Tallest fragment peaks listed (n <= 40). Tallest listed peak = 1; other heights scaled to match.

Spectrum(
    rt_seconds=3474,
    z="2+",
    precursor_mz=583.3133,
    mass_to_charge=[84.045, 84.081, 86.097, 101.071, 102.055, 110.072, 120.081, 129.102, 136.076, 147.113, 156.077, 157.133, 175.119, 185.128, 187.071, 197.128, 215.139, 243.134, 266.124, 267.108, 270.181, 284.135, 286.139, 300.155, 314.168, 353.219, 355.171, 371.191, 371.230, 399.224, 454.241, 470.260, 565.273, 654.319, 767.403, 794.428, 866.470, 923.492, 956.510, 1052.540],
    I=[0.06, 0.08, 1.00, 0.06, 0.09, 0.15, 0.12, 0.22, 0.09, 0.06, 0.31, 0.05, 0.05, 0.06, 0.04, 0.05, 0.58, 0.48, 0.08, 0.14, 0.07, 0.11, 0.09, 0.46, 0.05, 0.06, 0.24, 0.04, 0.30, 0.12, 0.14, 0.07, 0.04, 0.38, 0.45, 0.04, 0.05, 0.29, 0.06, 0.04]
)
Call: LEGVLAEVAQH
Probability correct: 99%
Elemental formula: C51H84N14O17
Calculated monoisotopic mass: 1164.6139 Da
Share of listed intensity explained: 87%
Protein match: Ras GTPase-activating-like protein IQGAP1 (IQGAP1, P46940)
Organism: Homo sapiens
Order not fixed by the main ion series: A6-E7
Fragment annotation:
86.097  imm. L/I
215.139  a2
243.134  b2
300.155  b3
767.403  y7
654.319  y6
156.077  y1
371.230  a4
923.492  y9
355.171  y3
110.072  imm. H
454.241  y4
267.108  y2-NH3
399.224  b4
284.135  y2
102.055  imm. E
286.139  internal EGV
266.124  y2-H2O
270.181  internal GVL
101.071  imm. Q
185.128  internal LA
84.045  imm. E-H2O
157.133  internal LA-CO
314.168  internal LAE
866.470  y8
187.071  internal EG
1052.540  y10
371.191  internal AEVA
565.273  y5-H2O

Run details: In terms of species, the sample is from Homo sapiens. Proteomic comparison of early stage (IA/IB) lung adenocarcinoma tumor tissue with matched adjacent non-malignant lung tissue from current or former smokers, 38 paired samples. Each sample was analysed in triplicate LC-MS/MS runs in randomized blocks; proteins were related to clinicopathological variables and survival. Dissociation method: HCD.